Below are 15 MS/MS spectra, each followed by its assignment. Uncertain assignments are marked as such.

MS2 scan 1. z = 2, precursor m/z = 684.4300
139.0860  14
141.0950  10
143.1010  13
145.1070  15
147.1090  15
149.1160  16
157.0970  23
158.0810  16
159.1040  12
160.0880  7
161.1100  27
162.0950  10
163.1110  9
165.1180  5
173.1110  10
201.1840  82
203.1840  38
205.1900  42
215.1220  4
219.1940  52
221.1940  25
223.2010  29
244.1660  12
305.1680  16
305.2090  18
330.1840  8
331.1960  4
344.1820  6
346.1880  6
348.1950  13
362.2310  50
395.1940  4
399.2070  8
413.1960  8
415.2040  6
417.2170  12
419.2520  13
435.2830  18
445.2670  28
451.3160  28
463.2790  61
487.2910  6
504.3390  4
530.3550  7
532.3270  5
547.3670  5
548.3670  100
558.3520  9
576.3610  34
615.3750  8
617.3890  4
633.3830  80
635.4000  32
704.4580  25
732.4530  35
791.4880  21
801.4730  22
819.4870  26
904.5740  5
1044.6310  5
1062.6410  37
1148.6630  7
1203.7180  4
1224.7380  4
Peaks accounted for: 157.0970 GV internal | 305.2090 intact tag | 362.2310 b1 | 435.2830 a2 | 445.2670 b2-H2O | 451.3160 y1 | 463.2790 b2 | 530.3550 y2-H2O | 548.3670 y2 | 558.3520 b3-H2O | 576.3610 b3 | 615.3750 b4-H2O | 617.3890 y3-H2O | 633.3830 b4 | 635.4000 y3 | 704.4580 a5 | 732.4530 b5 | 791.4880 y5 | 801.4730 b6-H2O | 819.4870 b6 | 904.5740 y6
Peptide matches: {"[iTRAQ8plex]-GTIGVSPK[iTRAQ8plex] as its M+1 isotope": "99%"}
Molecular formula: C47[13C]14H107N15[15N]2O17
Theoretical neutral mass: 1365.8441 Da
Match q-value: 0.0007
Source protein: 60S ribosomal protein L7 (PTTT1_LOCUS23247, A0A8J9T5X0)
Order not fixed by the main ion series: none

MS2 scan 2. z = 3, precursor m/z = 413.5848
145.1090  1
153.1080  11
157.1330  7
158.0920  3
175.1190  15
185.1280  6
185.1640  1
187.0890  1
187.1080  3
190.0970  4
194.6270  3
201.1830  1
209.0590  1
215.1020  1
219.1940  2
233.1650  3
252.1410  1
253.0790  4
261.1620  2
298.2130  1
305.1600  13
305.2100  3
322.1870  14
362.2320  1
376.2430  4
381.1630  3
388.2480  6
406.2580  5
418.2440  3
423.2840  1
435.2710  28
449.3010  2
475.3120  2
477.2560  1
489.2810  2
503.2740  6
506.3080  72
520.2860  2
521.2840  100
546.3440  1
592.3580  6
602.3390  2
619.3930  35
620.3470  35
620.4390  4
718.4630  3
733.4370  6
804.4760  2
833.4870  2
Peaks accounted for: 157.1330 LA-CO internal | 158.0920 y1-NH3 | 175.1190 y1 | 185.1280 LA internal | 187.1080 DV-CO internal | 215.1020 DV internal | 233.1650 LF-CO internal | 261.1620 LF internal | 298.2130 LAL internal | 305.1600 y2-NH3 | 305.2100 intact tag | 322.1870 y2 | 406.2580 b1 | 418.2440 y3-NH3 | 435.2710 y3 | 489.2810 y4-NH3 | 503.2740 b2-H2O | 506.3080 y4 | 521.2840 b2 | 592.3580 a3 | 602.3390 b3-H2O | 619.3930 y5 | 718.4630 y6 | 733.4370 b4 | 804.4760 b5 | 833.4870 y7
Peptide matches: {"[iTRAQ8plex]-TDVLALFR": "99%"}
Molecular formula: C50[13C]7H95N14[15N]O15
Theoretical neutral mass: 1237.7337 Da
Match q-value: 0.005
Source protein: Ribulose bisphosphate carboxylase large chain (rbcL, Q9TK52)
Order not fixed by the main ion series: none

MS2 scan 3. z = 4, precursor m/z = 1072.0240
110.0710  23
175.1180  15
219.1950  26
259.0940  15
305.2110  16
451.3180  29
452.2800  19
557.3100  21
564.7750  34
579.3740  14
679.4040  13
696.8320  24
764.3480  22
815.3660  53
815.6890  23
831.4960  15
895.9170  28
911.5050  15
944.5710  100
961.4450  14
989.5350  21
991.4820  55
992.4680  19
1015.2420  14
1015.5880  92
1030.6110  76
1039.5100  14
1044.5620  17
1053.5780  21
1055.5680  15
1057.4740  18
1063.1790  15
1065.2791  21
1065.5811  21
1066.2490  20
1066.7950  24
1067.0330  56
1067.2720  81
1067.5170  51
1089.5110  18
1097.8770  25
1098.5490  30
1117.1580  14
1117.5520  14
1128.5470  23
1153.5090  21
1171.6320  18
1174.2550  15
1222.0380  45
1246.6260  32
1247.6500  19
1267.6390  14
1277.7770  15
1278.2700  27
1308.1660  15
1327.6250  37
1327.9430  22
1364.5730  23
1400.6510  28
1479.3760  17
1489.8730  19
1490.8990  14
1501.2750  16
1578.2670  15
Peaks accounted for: 110.0710 imm. H | 175.1180 y1 | 305.2110 intact tag | 452.2800 b1 | 564.7750 y11^2 | 679.4040 b4 | 696.8320 y13^2 | 764.3480 y7 | 895.9170 y17^2 | 991.4820 y10 | 1044.5620 b18-H2O^2 | 1053.5780 b18^2 | 1066.7950 p-H2O^4 | 1067.0330 p-NH3^4 | 1097.8770 b28^3 | 1128.5470 y11 | 1153.5090 y21^2 | 1222.0380 y22^2 | 1246.6260 b21^2
Peptide matches: {"[iTRAQ8plex]-FGGILSAYGLSLADAVHEEQEPTAETYHGGISESGQTR as its M+3 isotope": "90%"}
Molecular formula: C179[13C]7H285N50[15N]O65
Theoretical neutral mass: 4281.0769 Da
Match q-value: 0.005
Source protein: 5-oxoprolinase (PTTT1_LOCUS31126, A0A8J9SC64)
Order not fixed by the main ion series: G2-I4, L5-V16, E19-E21, P22-E25, T26-Y27, G29-I31, S32-T37

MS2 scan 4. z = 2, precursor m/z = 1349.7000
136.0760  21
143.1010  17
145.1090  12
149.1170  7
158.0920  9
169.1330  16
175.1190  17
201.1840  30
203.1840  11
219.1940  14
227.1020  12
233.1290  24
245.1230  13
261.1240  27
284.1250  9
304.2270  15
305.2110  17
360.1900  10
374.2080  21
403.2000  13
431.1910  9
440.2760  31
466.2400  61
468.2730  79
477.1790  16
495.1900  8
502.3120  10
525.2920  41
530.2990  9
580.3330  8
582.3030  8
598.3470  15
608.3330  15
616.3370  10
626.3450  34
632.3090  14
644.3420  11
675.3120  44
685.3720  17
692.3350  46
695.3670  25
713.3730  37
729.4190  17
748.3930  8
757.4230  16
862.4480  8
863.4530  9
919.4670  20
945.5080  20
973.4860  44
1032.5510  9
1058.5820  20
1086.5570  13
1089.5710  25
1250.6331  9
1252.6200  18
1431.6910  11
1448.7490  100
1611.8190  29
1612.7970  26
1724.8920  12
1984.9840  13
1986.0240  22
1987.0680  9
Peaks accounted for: 136.0760 imm. Y | 158.0920 y1-NH3 | 175.1190 y1 | 227.1020 PE internal | 233.1290 PY-CO internal | 245.1230 y2-NH3 | 261.1240 PY internal | 284.1250 PEG internal | 305.2110 intact tag | 360.1900 YPV internal | 374.2080 PYI internal | 431.1910 PEGF internal | 440.2760 a1 | 466.2400 y4 | 468.2730 b1 | 525.2920 b2 | 530.2990 PVYGL internal | 598.3470 a3 | 608.3330 b3-H2O | 626.3450 b3 | 675.3120 y6-NH3 | 692.3350 y6 | 695.3670 b4-H2O | 713.3730 b4 | 862.4480 y8 | 863.4530 y8 M+1 | 919.4670 y9 | 973.4860 b6 | 1032.5510 y10 | 1058.5820 a7 | 1086.5570 b7 | 1089.5710 y11 | 1252.6200 y12 | 1448.7490 y14 | 1611.8190 y15 | 1724.8920 y16 | 1984.9840 y18
Peptide matches: {"[iTRAQ8plex]-YGTSPYIYPVYGLGGLPEGFSR as its M+1 isotope": "99%"}
Molecular formula: C121[13C]7H185N28[15N]O35
Theoretical neutral mass: 2696.3793 Da
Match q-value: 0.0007
Source protein: Rab GDP dissociation inhibitor (PTTT1_LOCUS21044, A0A8J9S678)
Order not fixed by the main ion series: P5-Y6, P9-V10, G15-L16, P17-E18, G19-S21

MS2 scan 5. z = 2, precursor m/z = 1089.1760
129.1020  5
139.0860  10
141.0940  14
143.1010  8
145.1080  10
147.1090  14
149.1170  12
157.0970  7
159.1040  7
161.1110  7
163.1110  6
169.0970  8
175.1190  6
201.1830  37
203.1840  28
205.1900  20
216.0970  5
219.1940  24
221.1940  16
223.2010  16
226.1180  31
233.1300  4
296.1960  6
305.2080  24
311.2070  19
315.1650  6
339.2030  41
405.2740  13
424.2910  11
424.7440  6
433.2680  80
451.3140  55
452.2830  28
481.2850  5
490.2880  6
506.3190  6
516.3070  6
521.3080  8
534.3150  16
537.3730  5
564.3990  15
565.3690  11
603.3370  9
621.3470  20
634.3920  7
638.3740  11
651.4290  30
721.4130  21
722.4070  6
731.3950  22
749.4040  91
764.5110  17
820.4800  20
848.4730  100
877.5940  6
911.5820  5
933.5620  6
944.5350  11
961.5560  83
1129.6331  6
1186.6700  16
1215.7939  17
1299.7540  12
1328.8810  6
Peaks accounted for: 169.0970 PA internal | 216.0970 SQ internal | 226.1180 PAG internal | 305.2080 intact tag | 315.1650 SQV internal | 339.2030 LPAG internal | 405.2740 a1 | 433.2680 b1 | 451.3140 y1 | 452.2830 PAGLI internal | 506.3190 a2 | 516.3070 b2-H2O | 534.3150 b2 | 564.3990 y2 | 565.3690 PAGLIL internal | 603.3370 b3-H2O | 621.3470 b3 | 651.4290 y3 | 721.4130 a4 | 731.3950 b4-H2O | 749.4040 b4 | 764.5110 y4 | 820.4800 a5 | 848.4730 b5 | 877.5940 y5 | 933.5620 a6 | 944.5350 b6-NH3 | 961.5560 b6 | 1129.6331 b8 | 1186.6700 b9 | 1215.7939 y9 | 1299.7540 b10 | 1328.8810 y10
Peptide matches: {"[iTRAQ8plex]-QTSQVLPAGLILSIK[iTRAQ8plex] as its M+1 isotope": "99%"}
Molecular formula: C85[13C]14H174N24[15N]2O27
Theoretical neutral mass: 2175.3452 Da
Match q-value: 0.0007
Source protein: Cytochrome f (petA, A0T0C9)
Order not fixed by the main ion series: P7-A8

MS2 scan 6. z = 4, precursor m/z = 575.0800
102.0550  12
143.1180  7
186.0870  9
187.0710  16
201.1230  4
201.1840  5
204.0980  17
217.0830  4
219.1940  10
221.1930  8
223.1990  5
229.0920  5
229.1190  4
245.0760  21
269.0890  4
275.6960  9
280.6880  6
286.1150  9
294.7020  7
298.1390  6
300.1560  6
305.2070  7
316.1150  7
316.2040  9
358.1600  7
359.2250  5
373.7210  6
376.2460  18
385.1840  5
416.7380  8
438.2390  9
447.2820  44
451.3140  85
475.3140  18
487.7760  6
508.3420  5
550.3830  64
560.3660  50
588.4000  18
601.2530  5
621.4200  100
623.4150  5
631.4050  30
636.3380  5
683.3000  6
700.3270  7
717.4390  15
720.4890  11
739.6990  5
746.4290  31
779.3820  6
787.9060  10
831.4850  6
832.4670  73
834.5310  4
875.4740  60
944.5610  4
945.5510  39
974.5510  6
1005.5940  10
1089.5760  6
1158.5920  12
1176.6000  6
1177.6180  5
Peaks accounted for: 102.0550 imm. E | 187.0710 AD internal | 201.1230 SI internal | 217.0830 DE-CO internal | 229.0920 NN internal | 229.1190 EV internal | 245.0760 DE internal | 275.6960 y2^2 | 286.1150 GNN internal | 300.1560 LAD internal | 316.1150 ADE internal | 376.2460 b1 | 385.1840 GNNV internal | 447.2820 b2 | 451.3140 y1 | 550.3830 y2 | 560.3660 b3 | 621.4200 y3 | 631.4050 b4 | 720.4890 y4 | 746.4290 b5 | 834.5310 y5 | 875.4740 b6 | 974.5510 b7 | 1005.5940 y7 | 1089.5760 b8 | 1158.5920 b9-H2O | 1176.6000 b9
Peptide matches: {"[iTRAQ8plex]-AALADEVDSIGNNVAVK[iTRAQ8plex] as its M+3 isotope": "99%"}
Molecular formula: C85[13C]14H168N26[15N]2O33
Theoretical neutral mass: 2293.2739 Da
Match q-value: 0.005
Source protein: Transmembrane protein (PHATRDRAFT_46395, B7G128)
Order not fixed by the main ion series: G11-N12

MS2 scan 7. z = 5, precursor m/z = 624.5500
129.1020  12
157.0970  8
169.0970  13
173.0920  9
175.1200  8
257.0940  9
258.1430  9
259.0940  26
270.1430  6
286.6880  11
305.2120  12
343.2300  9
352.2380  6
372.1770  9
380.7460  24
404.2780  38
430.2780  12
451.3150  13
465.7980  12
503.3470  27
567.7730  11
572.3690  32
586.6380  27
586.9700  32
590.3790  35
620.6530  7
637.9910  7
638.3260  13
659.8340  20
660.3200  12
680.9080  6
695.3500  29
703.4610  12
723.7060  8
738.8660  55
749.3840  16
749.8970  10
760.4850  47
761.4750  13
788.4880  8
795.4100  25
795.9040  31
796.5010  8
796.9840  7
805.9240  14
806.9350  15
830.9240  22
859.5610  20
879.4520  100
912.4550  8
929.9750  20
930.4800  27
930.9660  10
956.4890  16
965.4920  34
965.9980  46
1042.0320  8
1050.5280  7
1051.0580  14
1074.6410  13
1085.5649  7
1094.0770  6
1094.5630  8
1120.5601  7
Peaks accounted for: 129.1020 GV-CO internal | 157.0970 GV internal | 169.0970 PA internal | 173.0920 AT internal | 175.1200 y1 | 258.1430 SLG internal | 270.1430 ATP internal | 305.2120 intact tag | 404.2780 b1 | 503.3470 b2 | 567.7730 y8^2 | 572.3690 b3-H2O | 586.6380 y15^3 | 586.9700 y15^3 M+1 | 590.3790 b3 | 659.8340 y10^2 | 695.3500 y11^2 | 703.4610 b4 | 738.8660 y12^2 | 760.4850 b5 | 795.4100 y13^2 | 830.9240 y14^2 | 859.5610 b6 | 879.4520 y15^2 | 929.9750 y16^2 | 930.4800 y16^2 M+1 | 956.4890 y17-H2O^2 | 965.4920 y17^2 | 965.9980 y17^2 M+1 | 1042.0320 y19-NH3^2 | 1050.5280 y19^2 | 1074.6410 b9 | 1085.5649 y20-NH3^2 | 1094.0770 y20^2 | 1120.5601 y21-H2O^2
Peptide matches: {"[iTRAQ8plex]-VVSLGVASGIATPALSAALSYFDQYRR as its M+2 isotope": "99%"}
Molecular formula: C134[13C]7H226N37[15N]O41
Theoretical neutral mass: 3115.6973 Da
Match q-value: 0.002
Source protein: 6-phosphogluconate dehydrogenase, decarboxylating (PTTT1_LOCUS53781, A0A8J9TGI3)
Order not fixed by the main ion series: A18-L19, S20-R26

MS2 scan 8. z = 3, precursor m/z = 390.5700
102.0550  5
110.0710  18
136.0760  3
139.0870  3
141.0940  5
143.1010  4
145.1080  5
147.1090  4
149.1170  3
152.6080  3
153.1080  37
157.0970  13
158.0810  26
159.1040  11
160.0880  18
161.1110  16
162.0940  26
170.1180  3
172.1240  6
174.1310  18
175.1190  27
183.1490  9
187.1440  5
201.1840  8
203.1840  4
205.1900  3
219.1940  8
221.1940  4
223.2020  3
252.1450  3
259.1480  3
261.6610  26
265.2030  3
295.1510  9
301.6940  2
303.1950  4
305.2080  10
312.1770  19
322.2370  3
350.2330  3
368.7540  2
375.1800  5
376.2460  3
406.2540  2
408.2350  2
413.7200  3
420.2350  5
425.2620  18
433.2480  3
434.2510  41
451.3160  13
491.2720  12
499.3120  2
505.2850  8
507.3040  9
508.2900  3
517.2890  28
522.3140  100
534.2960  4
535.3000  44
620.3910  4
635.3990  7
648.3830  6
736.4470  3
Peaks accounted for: 102.0550 imm. E | 110.0710 imm. H | 175.1190 y1 | 261.6610 y4^2 | 295.1510 y2-NH3 | 312.1770 y2 | 408.2350 y3-NH3 | 425.2620 y3 | 434.2510 b1 | 505.2850 y4-NH3 | 507.3040 a2 | 517.2890 b2-H2O | 522.3140 y4 | 535.3000 b2 | 620.3910 a3 | 635.3990 y5 | 648.3830 b3 | 736.4470 y6
Peptide matches: {"[iTRAQ8plex]-ETLPIHR": "99%"}
Molecular formula: C45[13C]7H88N15[15N]O14
Theoretical neutral mass: 1168.6871 Da
Source protein: ATP synthase subunit beta, chloroplastic (atpB, A0T0D2)
Order not fixed by the main ion series: none

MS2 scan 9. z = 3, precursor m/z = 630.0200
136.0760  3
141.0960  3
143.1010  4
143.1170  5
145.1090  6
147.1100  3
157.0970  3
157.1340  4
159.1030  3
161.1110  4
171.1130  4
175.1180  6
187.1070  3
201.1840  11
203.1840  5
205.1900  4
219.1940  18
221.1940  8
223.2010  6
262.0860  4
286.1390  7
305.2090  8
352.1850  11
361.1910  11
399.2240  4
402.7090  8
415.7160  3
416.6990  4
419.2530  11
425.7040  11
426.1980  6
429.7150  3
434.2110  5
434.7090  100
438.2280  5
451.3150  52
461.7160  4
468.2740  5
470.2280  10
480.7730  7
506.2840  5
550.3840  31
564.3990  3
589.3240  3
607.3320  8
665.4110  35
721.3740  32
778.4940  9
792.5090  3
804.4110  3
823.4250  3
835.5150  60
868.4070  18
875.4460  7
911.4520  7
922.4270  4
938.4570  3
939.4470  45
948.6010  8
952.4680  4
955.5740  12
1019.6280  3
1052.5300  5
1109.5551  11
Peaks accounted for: 143.1170 IG-CO internal | 171.1130 IG internal | 262.0860 NM[Oxidation] internal | 286.1390 GLD internal | 305.2090 intact tag | 399.2240 IGLD internal | 419.2530 b1 | 451.3150 y1 | 506.2840 b2 | 550.3840 y2 | 589.3240 b3-H2O | 607.3320 b3 | 665.4110 y3 | 721.3740 b4 | 778.4940 y4 | 804.4110 b5-CH4SO | 835.5150 y5 | 868.4070 b5 | 875.4460 b6-CH4SO | 911.4520 a6 | 922.4270 b6-NH3 | 939.4470 b6 | 948.6010 y6 | 1019.6280 y7 | 1052.5300 b7 | 1109.5551 b8
Peptide matches: {"[iTRAQ8plex]-NSTNM[Oxidation]AIGLDVK[iTRAQ8plex] as its M+1 isotope": "99%"}
Molecular formula: C66[13C]14H139N21[15N]2O26S
Theoretical neutral mass: 1886.0393 Da
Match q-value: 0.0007
Source protein: Uncharacterized protein (PTTT1_LOCUS22563, A0A8J9X3V6)
Order not fixed by the main ion series: none

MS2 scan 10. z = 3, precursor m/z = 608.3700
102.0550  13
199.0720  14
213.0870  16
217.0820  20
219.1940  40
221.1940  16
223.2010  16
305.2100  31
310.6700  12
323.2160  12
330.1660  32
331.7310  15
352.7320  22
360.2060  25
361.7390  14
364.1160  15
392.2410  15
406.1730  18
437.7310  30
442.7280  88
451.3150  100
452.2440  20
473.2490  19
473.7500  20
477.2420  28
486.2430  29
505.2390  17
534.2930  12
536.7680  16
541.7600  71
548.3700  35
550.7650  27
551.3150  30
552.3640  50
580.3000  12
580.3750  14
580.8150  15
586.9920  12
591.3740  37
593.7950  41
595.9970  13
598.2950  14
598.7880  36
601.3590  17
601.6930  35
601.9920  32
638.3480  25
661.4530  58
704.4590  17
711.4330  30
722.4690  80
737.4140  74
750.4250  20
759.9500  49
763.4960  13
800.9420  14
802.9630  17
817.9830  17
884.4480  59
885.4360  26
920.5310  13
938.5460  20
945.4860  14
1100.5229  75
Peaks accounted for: 102.0550 imm. E | 305.2100 intact tag | 392.2410 b1 | 451.3150 y1 | 601.3590 p-H2O^3 | 601.6930 p-NH3^3 | 661.4530 y3 | 945.4860 b7
Peptide matches: {"[iTRAQ8plex]-SPEGQAALTPIK[iTRAQ8plex] as its M+3 isotope": "35%"}

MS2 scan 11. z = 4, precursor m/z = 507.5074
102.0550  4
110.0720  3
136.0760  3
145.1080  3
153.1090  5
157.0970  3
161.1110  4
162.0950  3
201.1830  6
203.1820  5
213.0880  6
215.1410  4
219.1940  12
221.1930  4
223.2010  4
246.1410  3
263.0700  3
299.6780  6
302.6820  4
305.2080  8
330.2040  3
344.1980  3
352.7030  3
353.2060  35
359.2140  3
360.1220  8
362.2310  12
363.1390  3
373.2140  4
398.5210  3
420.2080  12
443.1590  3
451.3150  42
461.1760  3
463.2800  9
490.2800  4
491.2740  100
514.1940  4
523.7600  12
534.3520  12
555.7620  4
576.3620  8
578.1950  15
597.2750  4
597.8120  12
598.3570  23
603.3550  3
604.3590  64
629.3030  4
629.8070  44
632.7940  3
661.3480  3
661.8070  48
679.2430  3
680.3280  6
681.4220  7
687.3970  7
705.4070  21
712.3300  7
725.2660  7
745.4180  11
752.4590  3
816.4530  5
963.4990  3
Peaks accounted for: 102.0550 imm. E | 213.0880 PD internal | 299.6780 y2^2 | 362.2310 b1 | 373.2140 y3^2 | 451.3150 y1 | 463.2800 a2 | 491.2740 b2 | 534.3520 y2-CH4SO | 555.7620 y6^2 | 576.3620 a3 | 578.1950 PDM[Dioxidation]MA internal | 598.3570 y2 | 604.3590 b3 | 629.8070 y8-CH4SO^2 | 661.8070 y8^2 | 680.3280 y9-CH4SO^2 | 681.4220 y3-CH4SO | 687.3970 b4-H2O | 705.4070 b4 | 712.3300 y9^2 | 745.4180 y3 | 752.4590 y4-CH4SO | 816.4530 y4
Peptide matches: {"[iTRAQ8plex]-GEITPDM[Dioxidation]MAFM[Oxidation]K[iTRAQ8plex]": "50%", "[iTRAQ8plex]-GEITPDMM[Dioxidation]AFM[Oxidation]K[iTRAQ8plex]": "40%"}
Source protein: Phosphomannomutase (PTTT1_LOCUS18833, A0A8J9S4Z1)

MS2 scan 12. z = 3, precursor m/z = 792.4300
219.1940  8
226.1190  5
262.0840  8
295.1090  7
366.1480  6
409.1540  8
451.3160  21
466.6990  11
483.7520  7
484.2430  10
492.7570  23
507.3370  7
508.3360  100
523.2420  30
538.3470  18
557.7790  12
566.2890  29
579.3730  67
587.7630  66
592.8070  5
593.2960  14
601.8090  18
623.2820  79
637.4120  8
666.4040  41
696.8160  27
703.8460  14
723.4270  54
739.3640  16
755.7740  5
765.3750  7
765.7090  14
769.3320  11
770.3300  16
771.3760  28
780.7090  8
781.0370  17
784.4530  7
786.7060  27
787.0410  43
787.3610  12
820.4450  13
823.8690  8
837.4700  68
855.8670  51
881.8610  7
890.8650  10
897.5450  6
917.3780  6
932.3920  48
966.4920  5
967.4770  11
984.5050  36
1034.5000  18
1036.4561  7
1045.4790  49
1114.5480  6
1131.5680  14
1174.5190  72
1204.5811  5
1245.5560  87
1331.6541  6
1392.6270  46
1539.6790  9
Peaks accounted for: 451.3160 y1 | 538.3470 y2 | 637.4120 y3 | 784.4530 y4 | 897.5450 y5 | 1034.5000 b7 | 1114.5480 b8-NH3 | 1131.5680 b8
Peptide matches: {"[iTRAQ8plex]-NGDLQSDPQFALM[Oxidation]VSK[iTRAQ8plex] as its M+1 isotope": "80%"}

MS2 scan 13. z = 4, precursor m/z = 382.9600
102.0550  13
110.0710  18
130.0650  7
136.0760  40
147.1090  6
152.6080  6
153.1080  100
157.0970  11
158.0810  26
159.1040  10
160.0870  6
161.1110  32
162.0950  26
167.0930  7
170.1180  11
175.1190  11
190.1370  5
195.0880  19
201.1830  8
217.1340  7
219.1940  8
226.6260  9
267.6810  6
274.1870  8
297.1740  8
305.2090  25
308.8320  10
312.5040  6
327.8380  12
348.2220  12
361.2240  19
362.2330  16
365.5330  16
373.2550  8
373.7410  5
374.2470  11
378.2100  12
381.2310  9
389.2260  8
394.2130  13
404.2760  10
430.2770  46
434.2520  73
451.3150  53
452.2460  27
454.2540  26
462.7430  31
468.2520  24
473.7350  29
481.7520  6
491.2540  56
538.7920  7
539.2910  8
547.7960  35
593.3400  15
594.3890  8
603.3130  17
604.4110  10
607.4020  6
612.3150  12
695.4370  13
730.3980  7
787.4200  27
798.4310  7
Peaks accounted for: 102.0550 imm. E | 110.0710 imm. H | 136.0760 imm. Y | 157.0970 GV internal | 167.0930 GH-CO internal | 175.1190 y1 | 195.0880 GH internal | 274.1870 y2 | 297.1740 y5^2 | 308.8320 y8^3 | 312.5040 b6^3 | 327.8380 y9^3 | 365.5330 y10^3 | 373.2550 y3 | 378.2100 p-H2O^4 | 394.2130 y7^2 | 430.2770 y4 | 434.2520 b1 | 462.7430 y8^2 | 468.2520 b6^2 | 491.2540 y9^2 | 547.7960 y10^2 | 593.3400 y5 | 730.3980 y6 | 787.4200 y7
Peptide matches: {"[iTRAQ8plex]-ELGHGHYGVVR as its M+1 isotope": "99%"}
Molecular formula: C61[13C]7H106N21[15N]O18
Theoretical neutral mass: 1526.8261 Da
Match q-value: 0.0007
Source protein: Uncharacterized protein (PHATRDRAFT_25067, B7FR38)
Order not fixed by the main ion series: none

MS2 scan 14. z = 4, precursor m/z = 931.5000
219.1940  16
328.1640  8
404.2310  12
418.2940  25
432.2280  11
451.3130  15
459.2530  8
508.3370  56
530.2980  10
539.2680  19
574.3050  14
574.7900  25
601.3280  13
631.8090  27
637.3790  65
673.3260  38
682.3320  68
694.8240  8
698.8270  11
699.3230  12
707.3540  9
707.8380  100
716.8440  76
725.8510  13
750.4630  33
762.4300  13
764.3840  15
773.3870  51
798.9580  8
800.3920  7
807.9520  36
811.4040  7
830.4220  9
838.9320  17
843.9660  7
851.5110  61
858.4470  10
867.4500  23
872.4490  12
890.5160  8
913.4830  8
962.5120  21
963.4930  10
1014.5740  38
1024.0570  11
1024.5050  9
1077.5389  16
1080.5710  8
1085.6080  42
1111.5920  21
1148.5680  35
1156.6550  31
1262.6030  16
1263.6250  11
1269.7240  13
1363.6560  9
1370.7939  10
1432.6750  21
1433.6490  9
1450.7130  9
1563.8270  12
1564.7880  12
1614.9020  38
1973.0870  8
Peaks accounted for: 418.2940 b1 | 451.3130 y1 | 508.3370 y2 | 530.2980 PFTLA internal | 601.3280 PFTLAA internal | 637.3790 y3 | 750.4630 y4 | 762.4300 b4 | 798.9580 y12-H2O^2 | 807.9520 y12^2 | 851.5110 y5 | 962.5120 b6 | 1014.5740 y6 | 1077.5389 b7 | 1085.6080 y7 | 1148.5680 b8 | 1156.6550 y8 | 1262.6030 b9 | 1269.7240 y9 | 1363.6560 b10 | 1370.7939 y10 | 1432.6750 b11-H2O | 1433.6490 b11-NH3 | 1614.9020 y12
Peptide matches: {"[iTRAQ8plex]-LSQEAEDANTSLIGFVGAPFTLAAYTIEGK[iTRAQ8plex] as its M+1 isotope": "99%"}
Molecular formula: C154[13C]14H265N39[15N]2O53
Theoretical neutral mass: 3720.9712 Da
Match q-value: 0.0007
Source protein: Uroporphyrinogen decarboxylase (PTTT1_LOCUS10089, A0A8J9SGW6)
Order not fixed by the main ion series: S2-E4, A5-E6, S11-A18, P19-F20

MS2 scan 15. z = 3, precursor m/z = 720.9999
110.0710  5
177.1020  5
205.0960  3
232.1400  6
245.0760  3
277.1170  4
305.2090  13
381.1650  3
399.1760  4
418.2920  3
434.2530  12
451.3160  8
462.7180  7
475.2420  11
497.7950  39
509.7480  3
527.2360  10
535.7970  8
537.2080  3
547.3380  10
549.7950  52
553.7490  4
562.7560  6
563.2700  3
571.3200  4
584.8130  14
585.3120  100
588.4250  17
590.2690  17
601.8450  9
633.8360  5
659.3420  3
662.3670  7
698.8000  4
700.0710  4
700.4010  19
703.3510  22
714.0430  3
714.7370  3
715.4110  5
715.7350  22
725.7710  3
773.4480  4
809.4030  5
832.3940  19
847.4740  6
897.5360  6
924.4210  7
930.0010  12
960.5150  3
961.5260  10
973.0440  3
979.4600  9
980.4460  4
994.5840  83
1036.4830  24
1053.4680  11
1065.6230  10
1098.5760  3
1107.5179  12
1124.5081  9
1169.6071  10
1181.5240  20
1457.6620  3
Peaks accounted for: 232.1400 y2 | 434.2530 b1 | 475.2420 y4 | 547.3380 b2 | 590.2690 y5 | 662.3670 b3 | 703.3510 y6 | 809.4030 b4 | 832.3940 y7 | 924.4210 b5 | 979.4600 y8 | 1036.4830 y9 | 1053.4680 b6 | 1107.5179 y10 | 1124.5081 b7 | 1181.5240 b8
Peptide matches: {"[iTRAQ8plex]-EIDM[Oxidation]DEAGFELDGWGR as its M+1 isotope": "99%"}
Molecular formula: C86[13C]7H138N23[15N]O33S
Theoretical neutral mass: 2158.9784 Da
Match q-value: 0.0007
Source protein: Endoplasmic reticulum oxidoreductin 1 (PTTT1_LOCUS38371, A0A8J9X520)
Order not fixed by the main ion series: G13-W14, G15-R16

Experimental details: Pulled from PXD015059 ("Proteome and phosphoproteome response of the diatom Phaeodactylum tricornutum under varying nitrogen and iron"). This one is from Phaeodactylum tricornutum. Protease: trypsin. Acquisition instrument: LTQ Orbitrap Velos.